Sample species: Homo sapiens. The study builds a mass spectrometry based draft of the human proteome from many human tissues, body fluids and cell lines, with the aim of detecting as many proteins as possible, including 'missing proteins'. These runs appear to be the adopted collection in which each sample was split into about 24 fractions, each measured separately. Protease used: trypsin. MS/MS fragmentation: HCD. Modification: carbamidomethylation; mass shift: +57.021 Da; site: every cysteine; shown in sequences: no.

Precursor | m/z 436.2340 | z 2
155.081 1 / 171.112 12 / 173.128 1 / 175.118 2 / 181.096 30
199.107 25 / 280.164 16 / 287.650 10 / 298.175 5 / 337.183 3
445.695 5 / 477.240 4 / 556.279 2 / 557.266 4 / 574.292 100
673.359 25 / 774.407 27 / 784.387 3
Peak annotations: 171.112 a2, 175.118 y1, 181.096 b2-H2O, 199.107 b2, 280.164 b3-H2O, 287.650 y5^2, 298.175 b3, 337.183 y6^2, 477.240 y4, 556.279 y5-H2O, 557.266 y5-NH3, 574.292 y5, 673.359 y6, 774.407 y7
Putative peptide: PTVPSSQR (prob. 99%)
Elemental formula: C36H62N12O13 | Bond coverage: 5 of 7 | Precursor neutral mass: 870.453 Da